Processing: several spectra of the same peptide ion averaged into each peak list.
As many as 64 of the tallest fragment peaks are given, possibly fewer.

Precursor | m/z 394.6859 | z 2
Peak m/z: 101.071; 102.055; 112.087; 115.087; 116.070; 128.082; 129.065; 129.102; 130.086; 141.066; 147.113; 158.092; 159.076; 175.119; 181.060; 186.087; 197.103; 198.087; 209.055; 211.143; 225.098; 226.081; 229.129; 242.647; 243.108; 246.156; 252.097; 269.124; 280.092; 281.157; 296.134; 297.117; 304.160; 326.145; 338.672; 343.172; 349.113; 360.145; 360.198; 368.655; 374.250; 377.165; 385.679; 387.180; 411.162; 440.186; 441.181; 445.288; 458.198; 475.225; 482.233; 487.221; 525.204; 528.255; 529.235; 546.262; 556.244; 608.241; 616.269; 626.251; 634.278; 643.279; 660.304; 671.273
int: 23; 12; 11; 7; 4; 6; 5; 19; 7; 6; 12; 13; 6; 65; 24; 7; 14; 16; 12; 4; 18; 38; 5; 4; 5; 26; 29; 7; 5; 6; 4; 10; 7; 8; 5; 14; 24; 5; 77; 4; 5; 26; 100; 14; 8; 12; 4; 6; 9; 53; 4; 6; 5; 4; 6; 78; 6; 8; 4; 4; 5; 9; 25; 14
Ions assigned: 175.119 [y1]; 246.156 [y2]; 360.198 [y3]; 475.225 [y4]; 546.262 [y5]; 660.304 [y6]; 243.108 [b2]; 158.092 [y1-NH3]; 229.129 [y2-NH3]; 343.172 [y3-NH3]; 458.198 [y4-NH3]; 528.255 [y5-H2O]; 529.235 [y5-NH3]; 643.279 [y6-NH3]; 225.098 [b2-H2O]; 226.081 [b2-NH3]; 296.134 [b3-H2O]; 297.117 [b3-NH3]; 411.162 [b4-H2O]; 525.204 [b5-H2O]; 101.071 [a1]; 385.679 [precursor-H2O^2]; 186.087 [internal-NA]; 112.087 [imm(R-NH3)]
Plausible peptides: {"QNADNAR": "99%"}
Mods: none
Theoretical neutral mass: 787.3573 Da

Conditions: The sample is from Escherichia coli. Method used for fragmentation: HCD.